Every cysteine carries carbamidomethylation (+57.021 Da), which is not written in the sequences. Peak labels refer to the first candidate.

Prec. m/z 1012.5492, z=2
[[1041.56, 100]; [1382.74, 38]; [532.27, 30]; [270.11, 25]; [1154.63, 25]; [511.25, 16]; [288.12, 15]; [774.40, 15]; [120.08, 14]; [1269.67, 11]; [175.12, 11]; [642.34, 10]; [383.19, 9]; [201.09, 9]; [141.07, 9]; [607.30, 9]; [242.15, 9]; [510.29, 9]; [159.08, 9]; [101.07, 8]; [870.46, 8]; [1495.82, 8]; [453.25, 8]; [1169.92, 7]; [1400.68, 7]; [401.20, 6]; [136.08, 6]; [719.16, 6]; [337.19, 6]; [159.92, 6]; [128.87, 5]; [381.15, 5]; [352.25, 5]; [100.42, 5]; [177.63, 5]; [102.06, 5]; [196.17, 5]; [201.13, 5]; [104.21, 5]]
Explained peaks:
* 532.27 = y6
* 774.40 = y8 +IE
* 1041.56 = y11 +PGI
* 1154.63 = y12 +L
* 1269.67 = y13 +D
* 1382.74 = y14 +L
* 1495.82 = y15 +I
* 159.08 = b2 +GT
* 288.12 = b3 +E
* 401.20 = b4 +I
* 642.34 = b6 +QI
* 870.46 = b8 +LD
* 141.07 = b2-H2O
* 270.11 = b3-H2O
* 383.19 = b4-H2O
* 511.25 = b5-H2O
* 201.09 = AE internal
* 242.15 = IQ internal
* 510.29 = PGIIE internal
* 101.07 = imm. Q
* 102.06 = imm. E
Proposed sequence: GTEIQILDLPGIIEGAAEGK
P(correct): 0.99
Modifications: none
Formula: C89H150N22O31
Precursor mass error: +0.1 ppm
Observed mass: 2023.084 Da

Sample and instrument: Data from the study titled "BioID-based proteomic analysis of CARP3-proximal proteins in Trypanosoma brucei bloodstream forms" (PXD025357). Taxonomy: Trypanosoma brucei. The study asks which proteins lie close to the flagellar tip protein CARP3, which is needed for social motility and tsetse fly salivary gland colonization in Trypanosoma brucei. Conditions of this sample: material: cells; time: bloodstream form. Enzyme: trypsin. Instrument = Q Exactive. Fragment m/z values are singly charged equivalents where a charge could be assigned, and as recorded otherwise.